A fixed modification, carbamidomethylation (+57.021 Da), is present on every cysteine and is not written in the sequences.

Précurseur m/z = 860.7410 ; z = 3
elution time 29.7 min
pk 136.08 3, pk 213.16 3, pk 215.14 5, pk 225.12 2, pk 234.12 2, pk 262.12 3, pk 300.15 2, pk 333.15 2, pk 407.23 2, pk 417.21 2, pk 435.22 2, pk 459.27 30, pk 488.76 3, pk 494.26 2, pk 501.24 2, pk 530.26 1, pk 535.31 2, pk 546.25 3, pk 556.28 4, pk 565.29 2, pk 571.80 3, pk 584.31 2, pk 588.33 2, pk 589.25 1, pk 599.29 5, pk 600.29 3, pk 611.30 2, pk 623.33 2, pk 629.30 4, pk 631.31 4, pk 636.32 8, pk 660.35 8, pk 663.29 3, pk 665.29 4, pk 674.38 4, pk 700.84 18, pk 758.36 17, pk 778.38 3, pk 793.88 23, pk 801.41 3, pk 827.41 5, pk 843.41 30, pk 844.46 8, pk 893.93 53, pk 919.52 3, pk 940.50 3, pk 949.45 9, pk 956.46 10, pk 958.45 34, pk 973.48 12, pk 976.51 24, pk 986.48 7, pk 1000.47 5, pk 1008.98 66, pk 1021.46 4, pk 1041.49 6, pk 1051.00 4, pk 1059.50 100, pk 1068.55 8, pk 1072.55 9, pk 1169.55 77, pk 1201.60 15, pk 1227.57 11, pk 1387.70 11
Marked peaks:
* 1059.50 = y21++
* 1169.55 = y23++
* 1008.98 = y20++
* 893.93 = y18++
* 958.45 = y19++
* 843.41 = y17++
* 459.27 = y5+
* 793.88 = y16++
* 700.84 = y14++
* 758.36 = y15++
* 949.45 = y19-H2O++
* 636.32 = y13++
* 986.48 = y11+
* 215.14 = a2+
* 1000.47 = y20-NH3++
* 631.31 = y7+
* 1051.00 = y21-NH3++
* 546.25 = b5-H2O+
* 571.80 = y12++
* 136.08 = Imm-Y
* 801.41 = y9+
* 435.22 = int(LGYT)
* 225.12 = b2-H2O+
* 300.15 = b3+
Proposed sequence: ELGYTTETVADEERNAGLGN[+0.9840]GGLGR (prob. 0.95)
PTMs: deamidation on N20; Molecular formula: C106H170N32O43; Monoisotopic mass: 2579.2100 Da; Error: -3.4 ppm; Bonds covered: 16 of 24; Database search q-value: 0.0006; From protein: Alpha-1,4 glucan phosphorylase (PPAR00522_LOCUS10682, A0A7S0V133); Order taken from the database: E1-L2, N15-A16, G17-L18, G19-N20, G21-R25

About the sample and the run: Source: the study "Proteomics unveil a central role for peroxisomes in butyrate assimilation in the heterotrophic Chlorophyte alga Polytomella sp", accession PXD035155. Source organism: Polytomella sp. SAG 198.80. Recorded for this sample: strain: SAG 198.80; material: cells; medium: HBP medium with butyrate (1 gC/L); time: exponential growth phase. Proteins were cut into peptides with trypsin. The instrument in this experiment was Q Exactive HF.